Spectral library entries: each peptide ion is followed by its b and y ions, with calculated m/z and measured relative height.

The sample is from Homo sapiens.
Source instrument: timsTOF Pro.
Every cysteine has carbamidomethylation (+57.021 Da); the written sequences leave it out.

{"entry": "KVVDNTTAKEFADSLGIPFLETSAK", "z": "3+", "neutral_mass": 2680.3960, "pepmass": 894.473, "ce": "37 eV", "mz": [895.470, 892.477, 652.846, 758.404, 795.425, 1232.634, 535.272, 446.742, 753.875, 810.417, 957.536, 1017.531, 228.171, 1062.583, 442.266, 838.928, 798.419, 1377.726, 1063.554, 1233.647, 657.357, 617.327, 1005.562, 327.239, 1175.667, 503.284, 710.359, 829.441, 1074.073], "relInt": [1.00, 0.57, 0.46, 0.41, 0.38, 0.36, 0.35, 0.33, 0.29, 0.28, 0.28, 0.28, 0.27, 0.25, 0.22, 0.21, 0.20, 0.20, 0.19, 0.19, 0.19, 0.18, 0.18, 0.18, 0.18, 0.10, 0.05, 0.04, 0.04], "assignment": ["b17(2+)", "y8", "b12(2+)", "b7", "y7", "b23(2+)", "y5", "y8(2+)", "b14(2+)", "b15(2+)", "b9", "b19(2+)", "b2", "y10", "b4", "b16(2+)", "y15(2+)", "y13", "y20(2+)", "b11", "b6", "b11(2+)", "y9", "b3", "y11", "y9(2+)", "b13(2+)", "b8", "b20(2+)"]}

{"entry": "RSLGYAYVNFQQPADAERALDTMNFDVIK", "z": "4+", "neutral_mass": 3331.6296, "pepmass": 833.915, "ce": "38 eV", "mz": [260.197, 1024.521, 1081.531, 406.208, 953.472, 650.328, 1171.589, 577.309, 648.346, 586.298, 1017.502, 621.361, 1155.065, 910.478, 811.410, 1082.519, 904.946], "relInt": [1.00, 0.83, 0.68, 0.67, 0.61, 0.55, 0.55, 0.53, 0.53, 0.52, 0.40, 0.39, 0.39, 0.37, 0.37, 0.16, 0.06], "assignment": ["y2", "b9", "y19(2+)", "b7(2+)", "y17(2+)", "b11(2+)", "b10", "b5", "b6", "b10(2+)", "y18(2+)", "y5", "y20(2+)", "b8", "b7", "y9", "y16(2+)"]}

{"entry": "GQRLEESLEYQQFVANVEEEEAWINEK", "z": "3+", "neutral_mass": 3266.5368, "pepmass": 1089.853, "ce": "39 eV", "mz": [731.352, 903.931, 889.939, 1190.059, 521.762, 584.315, 390.198, 1031.990, 1439.680, 804.886, 1560.718, 996.495, 854.420, 946.961, 689.362, 667.323, 889.441, 1061.016, 503.282, 1113.521, 760.399, 1375.638, 1042.516, 1276.569, 1205.580, 913.474], "relInt": [1.00, 0.88, 0.78, 0.70, 0.67, 0.63, 0.58, 0.58, 0.58, 0.57, 0.57, 0.55, 0.53, 0.52, 0.50, 0.48, 0.46, 0.45, 0.43, 0.41, 0.41, 0.30, 0.29, 0.26, 0.16, 0.08], "assignment": ["b12(2+)", "y15(2+)", "b15(2+)", "b20(2+)", "b9(2+)", "b5", "y3", "y17(2+)", "b24(2+)", "b13(2+)", "y13", "b17(2+)", "b14(2+)", "b16(2+)", "y5", "b11(2+)", "y7", "b18(2+)", "y4", "y18(2+)", "y6", "y11", "b9", "y10", "b10", "b8"]}

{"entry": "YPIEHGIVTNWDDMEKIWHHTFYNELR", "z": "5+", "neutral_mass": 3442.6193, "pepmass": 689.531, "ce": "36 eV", "mz": [347.680, 320.658, 1067.494, 540.267, 421.214, 758.378, 608.797, 942.468, 374.207, 701.836, 1009.981, 810.414, 1216.586, 531.289, 640.309, 1124.573, 697.330, 909.483, 694.352, 1217.555, 952.467, 288.203, 1160.534, 1079.527, 841.420], "relInt": [1.00, 0.98, 0.95, 0.85, 0.73, 0.73, 0.72, 0.69, 0.66, 0.65, 0.63, 0.57, 0.54, 0.48, 0.48, 0.46, 0.43, 0.42, 0.41, 0.41, 0.37, 0.35, 0.30, 0.26, 0.08], "assignment": ["y5(2+)", "b5(2+)", "y16(2+)", "y8(2+)", "y6(2+)", "y11(2+)", "y9(2+)", "y7", "b3", "y10(2+)", "y15(2+)", "b7", "y9", "y4", "b5", "b10", "b6", "b8", "y5", "y18(2+)", "y14(2+)", "y2", "y17(2+)", "y8", "y6"]}